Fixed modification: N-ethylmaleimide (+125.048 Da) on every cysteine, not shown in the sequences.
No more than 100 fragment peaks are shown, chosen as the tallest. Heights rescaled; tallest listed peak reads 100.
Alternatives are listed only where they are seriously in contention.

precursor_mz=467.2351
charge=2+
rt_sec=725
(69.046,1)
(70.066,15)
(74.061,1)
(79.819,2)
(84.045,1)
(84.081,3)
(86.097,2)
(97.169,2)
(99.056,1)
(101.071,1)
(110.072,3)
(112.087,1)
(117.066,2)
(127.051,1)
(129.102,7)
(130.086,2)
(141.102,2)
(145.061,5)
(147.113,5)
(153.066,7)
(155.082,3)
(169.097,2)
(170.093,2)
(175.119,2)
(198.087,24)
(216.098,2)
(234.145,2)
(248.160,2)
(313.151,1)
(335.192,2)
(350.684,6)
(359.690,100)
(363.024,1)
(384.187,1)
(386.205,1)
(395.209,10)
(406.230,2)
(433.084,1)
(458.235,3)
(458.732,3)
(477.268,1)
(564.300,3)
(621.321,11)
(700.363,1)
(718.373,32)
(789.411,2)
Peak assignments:
- 147.113: y1+ +K
- 248.160: y2+ +T
- 335.192: y3+ +S
- 406.230: y4+ +A
- 477.268: y5+ +A
- 564.300: y6+ +S
- 621.321: y7+ +G
- 718.373: y8+ +P
- 359.690: y8++
- 789.411: y9+ +A
- 395.209: y9++
- 145.061: b2+ +GS
- 216.098: b3+ +A
- 313.151: b4+ +P
- 129.102: y1-H2O+
- 130.086: y1-NH3+
- 700.363: y8-H2O+
- 350.684: y8-H2O++
- 386.205: y9-H2O++
- 127.051: b2-H2O+
- 198.087: b3-H2O+
- 117.066: a2+
- 458.235: precursor-H2O++
- 141.102: int(AP-CO)
- 155.082: int(PG)
- 169.097: int(AP)
- 384.187: int(PGSAA)
- 70.066: imm P
- 74.061: imm T
- 84.081: imm K-NH3
- 458.732: precursor-H2O++ isotope
Best match: GSAPGSAASTK, firm, 99%
Mods: none | Chemical formula: C37H64N12O16 | Monoisotopic mass: 932.4563 Da | Precursor mass error: -0.7 ppm | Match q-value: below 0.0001 | Protein: 205 kDa microtubule-associated protein (Map205, P23226) | Location: 961-971 | Precursor neutral mass: 932.456 Da | Order not fixed by the main ion series: G1-S2

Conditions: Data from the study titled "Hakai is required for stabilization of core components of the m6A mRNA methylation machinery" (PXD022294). Source organism: Drosophila melanogaster. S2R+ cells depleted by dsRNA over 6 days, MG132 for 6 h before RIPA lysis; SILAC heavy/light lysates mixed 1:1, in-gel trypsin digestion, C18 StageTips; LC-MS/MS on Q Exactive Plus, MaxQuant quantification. Conditions of this sample: strain: S2R+; material: cells; genotype: control knockdown (lacZ dsRNA). Proteins were digested with trypsin. Setup: Q Exactive Plus, HCD.